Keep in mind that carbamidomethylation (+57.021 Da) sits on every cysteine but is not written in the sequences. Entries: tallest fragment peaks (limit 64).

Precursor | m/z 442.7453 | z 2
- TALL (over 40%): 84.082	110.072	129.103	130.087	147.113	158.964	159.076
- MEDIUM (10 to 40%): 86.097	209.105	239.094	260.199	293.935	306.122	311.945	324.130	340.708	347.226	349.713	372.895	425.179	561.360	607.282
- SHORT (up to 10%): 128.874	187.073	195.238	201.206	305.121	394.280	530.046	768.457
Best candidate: DAHTISLK
Confidence: firm, 99%
Modifications: none; Molecular formula: C38H65N11O13; Calculated mass: 883.4763 Da; Precursor error: -0.3 ppm; Bond coverage: 6 of 7; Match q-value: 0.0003; Protein: 60S ribosomal protein L21-A (BJF96_g8705, A0A2J8DQX4); Location: 137-144; Measured neutral mass: 883.476 Da; Order taken from the database: D1-A2
What each peak is:
  110.072 imm(H)
  147.113 y1
  129.103 y1-H2O
  130.087 y1-NH3
  84.082 imm(K-NH3)
  159.076 a2
  561.360 y5
  324.130 b3
  86.097 imm(L/I)
  349.713 y6++
  425.179 b4
  347.226 y3
  607.282 b6-H2O
  306.122 b3-H2O
  209.105 int. AH
  260.199 y2
  340.708 y6-H2O++
  187.073 b2

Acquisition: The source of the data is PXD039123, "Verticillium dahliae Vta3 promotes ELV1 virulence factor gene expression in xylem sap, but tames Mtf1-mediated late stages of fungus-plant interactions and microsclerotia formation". Organism: Verticillium dahliae JR2. Conditions of this sample: strain: JR2; material: mycelium; medium: potato dextrose medium; time: 5 days growth; extract: GFP-Trap pull-down eluate. Protein cleavage by trypsin. The mass spectrometer used for acquisition was Q Exactive HF. Charge deconvolution was applied to those fragments whose charge was readable.